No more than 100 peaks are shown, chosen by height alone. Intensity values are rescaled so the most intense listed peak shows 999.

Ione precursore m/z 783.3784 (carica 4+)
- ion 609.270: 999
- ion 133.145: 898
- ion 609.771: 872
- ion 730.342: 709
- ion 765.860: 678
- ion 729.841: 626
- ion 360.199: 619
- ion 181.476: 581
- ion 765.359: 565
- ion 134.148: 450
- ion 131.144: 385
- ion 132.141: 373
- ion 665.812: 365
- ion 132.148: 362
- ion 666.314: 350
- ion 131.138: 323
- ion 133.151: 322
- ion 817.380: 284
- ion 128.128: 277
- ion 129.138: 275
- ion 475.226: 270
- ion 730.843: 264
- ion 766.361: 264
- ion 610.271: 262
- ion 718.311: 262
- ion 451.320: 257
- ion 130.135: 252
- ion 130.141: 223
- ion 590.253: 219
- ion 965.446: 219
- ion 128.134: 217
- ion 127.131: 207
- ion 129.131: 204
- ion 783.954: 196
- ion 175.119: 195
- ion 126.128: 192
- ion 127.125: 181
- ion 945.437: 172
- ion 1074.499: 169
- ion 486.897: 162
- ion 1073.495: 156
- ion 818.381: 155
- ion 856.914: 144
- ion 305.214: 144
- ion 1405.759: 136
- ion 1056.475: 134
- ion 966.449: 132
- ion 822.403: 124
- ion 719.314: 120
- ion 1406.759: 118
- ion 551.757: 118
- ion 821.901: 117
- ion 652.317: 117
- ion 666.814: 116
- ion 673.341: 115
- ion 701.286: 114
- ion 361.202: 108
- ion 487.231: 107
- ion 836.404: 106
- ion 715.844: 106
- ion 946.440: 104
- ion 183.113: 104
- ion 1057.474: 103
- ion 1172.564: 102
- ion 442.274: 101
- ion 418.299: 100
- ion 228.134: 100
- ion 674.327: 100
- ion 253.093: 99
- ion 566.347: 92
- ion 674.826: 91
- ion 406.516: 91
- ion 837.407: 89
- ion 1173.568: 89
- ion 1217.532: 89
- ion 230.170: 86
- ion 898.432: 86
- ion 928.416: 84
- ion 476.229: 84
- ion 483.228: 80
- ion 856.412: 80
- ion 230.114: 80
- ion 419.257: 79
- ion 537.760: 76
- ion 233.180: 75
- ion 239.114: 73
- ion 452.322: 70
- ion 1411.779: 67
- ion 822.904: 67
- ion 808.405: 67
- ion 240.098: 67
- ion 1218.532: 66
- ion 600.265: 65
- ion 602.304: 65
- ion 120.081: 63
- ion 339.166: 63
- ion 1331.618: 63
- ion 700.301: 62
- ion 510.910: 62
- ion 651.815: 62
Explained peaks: 126.128 is reporter ion, 127.125 is reporter ion, 127.131 is reporter ion, 128.128 is reporter ion, 128.134 is reporter ion, 129.131 is reporter ion, 129.138 is reporter ion, 130.135 is reporter ion, 130.141 is reporter ion, 131.138 is reporter ion, 131.144 is reporter ion, 132.141 is reporter ion, 132.148 is reporter ion, 133.145 is reporter ion, 133.151 is reporter ion, 134.148 is reporter ion, 175.119 is y1, 228.134 is internal QV, 230.114 is internal TQ, 253.093 is internal HD, 305.214 is cleaved tag, 360.199 is y3, 361.202 is y3 M+1, 406.516 is b7(3+), 442.274 is b1, 475.226 is y4, 476.229 is y4 M+1, 483.228 is b5(2+), 486.897 is b9(3+), 487.231 is b9(3+) M+1, 551.757 is b6(2+), 590.253 is y5, 600.265 is b7-18(2+), 602.304 is b2, 609.270 is b7(2+), 609.771 is b7(2+) M+1, 610.271 is b7(2+) M+2, 665.812 is b8(2+), 666.314 is b8(2+) M+1, 666.814 is b8(2+) M+2, 673.341 is b3, 700.301 is y6-18, 701.286 is y6-17, 718.311 is y6, 719.314 is y6 M+1, 729.841 is b9(2+), 730.342 is b9(2+) M+1, 730.843 is b9(2+) M+2, 765.359 is b10(2+), 765.860 is b10(2+) M+1, 766.361 is b10(2+) M+2, 808.405 is a4, 817.380 is y7, 818.381 is y7 M+1, 821.901 is b11(2+), 822.403 is b11(2+) M+1, 822.904 is b11(2+) M+2, 836.404 is b4, 837.407 is b4 M+1, 856.412 is b12-18(2+), 856.914 is b12-18(2+) M+1, 928.416 is y8-17, 945.437 is y8, 946.440 is y8 M+1, 965.446 is b5, 966.449 is b5 M+1, 1056.475 is y9-17, 1057.474 is y9-17 M+1, 1073.495 is y9, 1074.499 is y9 M+1, 1172.564 is y10, 1173.568 is y10 M+1, 1217.532 is b7, 1218.532 is b7 M+1
Top hit: [+304.2071]-HC[+57.0215]AYEHDIQALSTQVQQVQDDGQR
Est. probability: 99%
Formula: C124[13C]7H205N39[15N]2O46S | Theoretical neutral mass: 3129.4859 Da | Matched intensity: 85% | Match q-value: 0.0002 | Taxon: Mus musculus | Neutral mass: 3129.484 Da

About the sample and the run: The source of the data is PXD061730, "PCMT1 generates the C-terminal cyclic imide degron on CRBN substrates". The study covers Homo sapiens and Mus musculus. Digested with trypsin. Note that the data were acquired on Orbitrap Eclipse with HCD fragmentation.